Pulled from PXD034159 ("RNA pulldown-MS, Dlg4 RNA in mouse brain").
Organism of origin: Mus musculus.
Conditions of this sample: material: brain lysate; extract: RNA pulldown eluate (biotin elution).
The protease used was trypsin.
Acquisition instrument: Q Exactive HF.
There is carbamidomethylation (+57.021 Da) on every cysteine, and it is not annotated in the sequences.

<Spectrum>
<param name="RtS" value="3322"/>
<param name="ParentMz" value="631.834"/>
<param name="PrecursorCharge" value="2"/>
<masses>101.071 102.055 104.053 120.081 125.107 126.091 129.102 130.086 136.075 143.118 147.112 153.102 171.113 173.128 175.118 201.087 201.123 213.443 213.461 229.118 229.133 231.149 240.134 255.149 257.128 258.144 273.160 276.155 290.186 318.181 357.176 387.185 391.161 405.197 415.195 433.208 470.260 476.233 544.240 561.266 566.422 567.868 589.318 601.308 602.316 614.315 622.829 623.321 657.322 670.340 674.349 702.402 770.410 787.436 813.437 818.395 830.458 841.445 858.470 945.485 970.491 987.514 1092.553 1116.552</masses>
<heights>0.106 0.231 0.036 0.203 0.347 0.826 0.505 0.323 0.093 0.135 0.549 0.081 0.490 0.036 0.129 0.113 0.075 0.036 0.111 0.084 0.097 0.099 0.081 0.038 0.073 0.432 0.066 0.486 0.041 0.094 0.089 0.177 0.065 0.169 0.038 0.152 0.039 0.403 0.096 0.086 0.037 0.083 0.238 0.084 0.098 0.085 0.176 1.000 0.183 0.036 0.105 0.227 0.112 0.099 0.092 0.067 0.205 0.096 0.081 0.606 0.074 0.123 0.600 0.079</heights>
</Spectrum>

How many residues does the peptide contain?
Its length is 11 residues.

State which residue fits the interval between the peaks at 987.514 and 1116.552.
Subtraction gives 129.038, which matches the residue mass of glutamate (E) (129.043).

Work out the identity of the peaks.
* 147.112 = y1
* 276.155 = y2
* 405.197 = y3
* 476.233 = y4
* 589.318 = y5
* 702.402 = y6
* 561.266 = b5
* 674.349 = b6
* 787.436 = b7
* 858.470 = b8
* 987.514 = b9
* 1116.552 = b10
* 129.102 = y1-H2O
* 130.086 = y1-NH3
* 258.144 = y2-H2O
* 387.185 = y3-H2O
* 544.240 = b5-NH3
* 657.322 = b6-NH3
* 770.410 = b7-NH3
* 841.445 = b8-NH3
* 970.491 = b9-NH3
* 622.829 = precursor-H2O++
* 623.321 = precursor-NH3++
* 173.128 = int SL-CO
* 201.087 = int AE
* 201.123 = int SL
* 102.055 = E immonium

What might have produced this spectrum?
STRESLIAEEK
Reliability: firm, 99%
Other contenders: -